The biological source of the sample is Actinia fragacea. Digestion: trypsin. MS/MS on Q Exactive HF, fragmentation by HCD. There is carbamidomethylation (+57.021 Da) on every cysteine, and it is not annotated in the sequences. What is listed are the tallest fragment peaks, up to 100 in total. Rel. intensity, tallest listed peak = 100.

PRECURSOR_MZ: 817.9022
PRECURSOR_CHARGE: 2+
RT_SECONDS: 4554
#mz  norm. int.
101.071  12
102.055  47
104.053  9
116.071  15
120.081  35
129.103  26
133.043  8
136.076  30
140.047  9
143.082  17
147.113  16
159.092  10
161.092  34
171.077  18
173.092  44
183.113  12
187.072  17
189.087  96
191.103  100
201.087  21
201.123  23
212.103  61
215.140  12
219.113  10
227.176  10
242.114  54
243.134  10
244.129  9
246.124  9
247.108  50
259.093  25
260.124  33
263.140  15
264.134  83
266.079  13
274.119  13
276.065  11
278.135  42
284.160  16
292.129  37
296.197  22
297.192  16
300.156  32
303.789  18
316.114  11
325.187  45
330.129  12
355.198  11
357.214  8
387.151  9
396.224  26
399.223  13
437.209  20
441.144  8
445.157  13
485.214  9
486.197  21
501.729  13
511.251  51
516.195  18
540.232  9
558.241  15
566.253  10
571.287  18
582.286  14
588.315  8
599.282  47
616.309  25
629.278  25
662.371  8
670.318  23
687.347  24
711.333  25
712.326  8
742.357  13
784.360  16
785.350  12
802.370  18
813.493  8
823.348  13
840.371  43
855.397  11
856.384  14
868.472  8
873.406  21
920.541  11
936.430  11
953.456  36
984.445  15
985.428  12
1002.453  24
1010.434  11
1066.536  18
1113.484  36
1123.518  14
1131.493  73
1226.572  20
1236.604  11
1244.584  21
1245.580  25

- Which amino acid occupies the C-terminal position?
  Alanine, A.

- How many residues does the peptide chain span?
  Its length is 15 residues.

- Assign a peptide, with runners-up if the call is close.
  QYPNIADAEELLSTA
Certainty: very strong

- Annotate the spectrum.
  101.071 a1
102.055 immonium E
136.076 immonium Y
173.092 y2-H2O
191.103 y2
260.124 y3-H2O
264.134 a2
274.119 b2-H2O
278.135 y3
292.129 b2
300.156 internal IAD
316.114 internal DAE
325.187 internal PNI
330.129 internal AEE
387.151 internal ADAE
396.224 internal PNIA
445.157 internal DAEE
485.214 b4-H2O
486.197 b4-NH3
511.251 internal PNIAD
582.286 internal PNIADA
588.315 a5
599.282 b5-NH3
616.309 b5
670.318 b6-NH3
687.347 b6
784.360 b7-H2O
785.350 b7-NH3
802.370 b7
855.397 b8-H2O
856.384 b8-NH3
873.406 b8
984.445 b9-H2O
985.428 b9-NH3
1002.453 b9
1113.484 b10-H2O
1131.493 b10
1226.572 b11-H2O
1244.584 b11
1245.580 b11 isotope

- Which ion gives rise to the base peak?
  m/z 191.103 is identified as y2, representing the last 2 residues (TA), charge 1+.